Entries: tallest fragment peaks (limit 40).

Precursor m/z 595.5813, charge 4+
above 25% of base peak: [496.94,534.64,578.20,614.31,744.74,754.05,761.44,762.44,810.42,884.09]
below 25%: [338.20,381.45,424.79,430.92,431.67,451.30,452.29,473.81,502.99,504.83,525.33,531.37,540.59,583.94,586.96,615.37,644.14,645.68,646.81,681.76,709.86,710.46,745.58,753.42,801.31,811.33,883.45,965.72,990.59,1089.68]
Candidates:
1) [TMT6plex]-HNLLRPETVESLFYLYR (very high)
PTMs: a TMT 6/10/11-plex tag on the N-terminus
Elemental formula: C108[13C]4H172N27[15N]O29
Monoisotopic mass: 2378.2950 Da
Matched intensity: 48%
Backbone bonds with an ion: 8 of 16
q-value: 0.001
Protein: Endoplasmic reticulum mannosyl-oligosaccharide 1,2-alpha-mannosidase (MAN1B1, Q9UKM7)
Location: 593-609
Taxon: Homo sapiens
Precursor neutral mass: 2378.296 Da
Order not fixed by the main ion series: H1-E7, T8-V9, Y16-R17
What each peak is:
y2	338.20
y5(2+)	381.45
b9(3+)	430.92
y3	451.30
y3 13C	452.29
b10(3+)	473.81
b11(3+)	502.99
b12(3+)	540.59
y4	614.31
y4 13C	615.37
b9(2+) or y10(2+)	645.68
b15(3+)	681.76
b10(2+)	709.86
b11(2+)	753.42
y5	761.44
b12(2+)	810.42
b13(2+)	883.45
b7	1089.68

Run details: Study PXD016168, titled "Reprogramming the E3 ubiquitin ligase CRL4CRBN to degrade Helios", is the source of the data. The sample analysed here came from Homo sapiens. The proteins had been digested by trypsin. Mass spectrometer: Orbitrap Fusion Lumos. Fragmentation method: CID. MS2 resolution: low (0.5 m/z tolerance).